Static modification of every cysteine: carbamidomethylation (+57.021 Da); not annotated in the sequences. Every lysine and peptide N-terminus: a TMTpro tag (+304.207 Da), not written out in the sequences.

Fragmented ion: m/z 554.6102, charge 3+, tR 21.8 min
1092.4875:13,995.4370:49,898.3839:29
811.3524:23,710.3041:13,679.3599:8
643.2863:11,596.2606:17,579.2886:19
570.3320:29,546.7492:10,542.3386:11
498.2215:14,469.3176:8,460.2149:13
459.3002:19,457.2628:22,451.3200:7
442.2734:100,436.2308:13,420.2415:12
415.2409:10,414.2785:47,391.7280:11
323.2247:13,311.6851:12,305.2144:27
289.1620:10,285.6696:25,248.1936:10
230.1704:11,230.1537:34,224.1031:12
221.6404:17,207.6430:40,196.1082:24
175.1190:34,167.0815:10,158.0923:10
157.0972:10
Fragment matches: 175.1190 is y_1; 289.1620 is y_3; 436.2308 is y_4; 596.2606 is y_5; 710.3041 is y_6; 811.3524 is y_7; 898.3839 is y_8; 995.4370 is y_9; 498.2215 is y_9 2+; 1092.4875 is y_10; 546.7492 is y_10 2+; 442.2734 is b_1; 221.6404 is b_1 2+; 570.3320 is b_2; 285.6696 is b_2 2+; 158.0923 is y_1-NH3; 414.2785 is a_1; 542.3386 is a_2; 305.2144 is cleaved tag
Plausible peptides:
#1 HQPPSTNCFGGR (confident)
Modifications: only the fixed ones
Formula: C64[13C]7H109N21[15N]2O21S
Mass error: +1.4 ppm
Matched intensity: 61%
Bonds covered: 10 of 11
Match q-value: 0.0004
Source protein: NEDD4-like E3 ubiquitin-protein ligase WWP2 (Wwp2, Q9DBH0)
Taxon: Mus musculus
Stretches of unproven order: none

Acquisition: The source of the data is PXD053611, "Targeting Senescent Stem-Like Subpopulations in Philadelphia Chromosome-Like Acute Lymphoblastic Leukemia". Material from Mus musculus was analysed. Conditions of this sample: run type: fraction series; material: leukemia cells from xenograft; health: CRLF2-rearranged Ph-like B-cell acute lymphoblastic leukemia; treatment: ruxolitinib in vivo; extract: TiO2 phosphopeptide enrichment; mixed channels: ruxolitinib 0, 3, 7, 28, 56 days in two xenograft models; fraction: 13. Digest: trypsin. Tandem mass spectra were obtained on Q Exactive HF by means of HCD fragmentation.